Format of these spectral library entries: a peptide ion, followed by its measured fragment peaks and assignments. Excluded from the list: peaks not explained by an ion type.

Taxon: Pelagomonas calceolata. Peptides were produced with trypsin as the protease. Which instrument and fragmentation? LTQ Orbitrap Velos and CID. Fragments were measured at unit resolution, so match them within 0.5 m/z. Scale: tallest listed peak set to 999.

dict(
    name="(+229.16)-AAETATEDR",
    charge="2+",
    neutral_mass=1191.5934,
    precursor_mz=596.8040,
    m_z=[175.2, 290.1, 301.2, 344.4, 372.3, 473.3, 483.4, 501.3, 503.2, 520.3, 602.5, 673.4, 674.6, 692.5, 693.4, 774.5, 775.6, 892.6, 903.5, 904.5, 1018.5, 1019.5],
    intensity=[374, 862, 278, 216, 222, 203, 153, 828, 167, 151, 253, 513, 210, 380, 152, 272, 138, 415, 791, 354, 999, 530],
    ann=["y1", "y2", "b1", "a2", "b2", "a3", "b3-H2O", "b3", "y4-NH3", "y4", "b4", "b5", "b5 13C", "y6", "y6 13C", "b6", "b6 13C", "y8", "b7", "b7 13C", "b8", "b8 13C"]
)
Certainty: 99%